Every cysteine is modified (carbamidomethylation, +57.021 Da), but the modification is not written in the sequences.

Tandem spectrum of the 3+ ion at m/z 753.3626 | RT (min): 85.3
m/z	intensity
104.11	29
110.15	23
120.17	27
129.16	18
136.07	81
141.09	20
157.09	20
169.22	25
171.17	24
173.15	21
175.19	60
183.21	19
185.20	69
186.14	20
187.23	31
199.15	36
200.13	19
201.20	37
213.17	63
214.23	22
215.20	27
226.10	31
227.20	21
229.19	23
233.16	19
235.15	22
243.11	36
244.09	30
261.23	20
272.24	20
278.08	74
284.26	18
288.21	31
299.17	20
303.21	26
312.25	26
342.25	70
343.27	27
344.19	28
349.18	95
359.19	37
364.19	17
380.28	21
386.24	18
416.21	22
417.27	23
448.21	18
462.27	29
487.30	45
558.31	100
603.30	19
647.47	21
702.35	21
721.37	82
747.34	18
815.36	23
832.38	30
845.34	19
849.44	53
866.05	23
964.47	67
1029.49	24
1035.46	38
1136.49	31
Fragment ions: 175.19 -> y1 +R; 288.21 -> y2 +L; 359.19 -> y3 +A; 487.30 -> y4 +Q; 558.31 -> y5 +A; 721.37 -> y6 +Y; 849.44 -> y7 +Q; 964.47 -> y8 +D; 1035.46 -> y9 +A; 1136.49 -> y10 +T; 278.08 -> b2 +YN; 349.18 -> b3 +A; 462.27 -> b4 +I; 157.09 -> y1-18; 832.38 -> y7-17; 603.30 -> b11-18^2; 747.34 -> precursor-18^3; 104.11 -> imm(M); 136.07 -> imm(Y)
First choice: YNAIVNQMGMTADQYAQALR
P(correct): 0.99
Also possible: none in contention
Modified residues: none
Formula: C96H152N28O31S2
Error: +1.8 ppm
Explained intensity: 44%
Bond coverage: 13 of 19

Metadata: The proteins underwent trypsin digestion. The instrument used was Orbitrap Fusion Lumos. Low-resolution MS/MS; allow 0.5 m/z on fragment masses.